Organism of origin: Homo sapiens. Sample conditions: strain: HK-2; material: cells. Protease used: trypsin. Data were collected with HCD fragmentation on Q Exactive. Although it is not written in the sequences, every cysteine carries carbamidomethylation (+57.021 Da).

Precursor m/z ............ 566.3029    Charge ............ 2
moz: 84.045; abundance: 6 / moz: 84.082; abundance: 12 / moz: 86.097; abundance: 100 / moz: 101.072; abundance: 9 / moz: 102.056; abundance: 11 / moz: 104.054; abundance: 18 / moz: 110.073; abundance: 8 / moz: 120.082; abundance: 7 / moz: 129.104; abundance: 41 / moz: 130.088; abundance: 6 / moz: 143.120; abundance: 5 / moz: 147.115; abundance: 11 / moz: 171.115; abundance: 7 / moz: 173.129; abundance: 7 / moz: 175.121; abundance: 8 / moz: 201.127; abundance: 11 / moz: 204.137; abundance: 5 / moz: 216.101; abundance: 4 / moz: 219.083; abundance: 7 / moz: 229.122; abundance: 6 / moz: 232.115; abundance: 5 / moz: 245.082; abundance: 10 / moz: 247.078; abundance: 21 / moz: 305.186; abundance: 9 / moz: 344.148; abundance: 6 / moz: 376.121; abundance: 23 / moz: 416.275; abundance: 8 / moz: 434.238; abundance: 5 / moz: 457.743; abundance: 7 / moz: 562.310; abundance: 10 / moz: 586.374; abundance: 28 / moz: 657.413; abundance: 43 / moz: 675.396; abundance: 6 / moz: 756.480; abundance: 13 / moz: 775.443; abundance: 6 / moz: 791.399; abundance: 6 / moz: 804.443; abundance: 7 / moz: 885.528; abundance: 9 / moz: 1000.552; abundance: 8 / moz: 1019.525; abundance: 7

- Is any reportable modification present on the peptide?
  No reportable modification.

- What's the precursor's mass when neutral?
  Mass (neutral) 1130.591 Da, computed as (m/z − 1.00728) × 2.

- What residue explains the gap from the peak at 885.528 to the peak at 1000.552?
  Spacing 115.024 -> aspartate (D), residue mass 115.027.

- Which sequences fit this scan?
  MDEVAGIVAAR (confidence 0.99)

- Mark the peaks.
  imm E-H2O at 84.045; imm L/I at 86.097; imm E at 102.056; imm M at 104.054; int. VA-CO at 143.120; int. VA at 171.115; y1+ at 175.121; int. EV-CO at 201.127; a2+ at 219.083; int. EV at 229.122; int. DE at 245.082; b2+ at 247.078; int. DEV at 344.148; b3+ at 376.121; y6+ at 586.374; y7+ at 657.413; y8+ at 756.480; y9+ at 885.528; y10+ at 1000.552

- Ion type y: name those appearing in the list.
  y1, y6, y7, y8, y9 and y10.

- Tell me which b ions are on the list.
  b2 and b3.

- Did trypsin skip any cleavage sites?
  None present.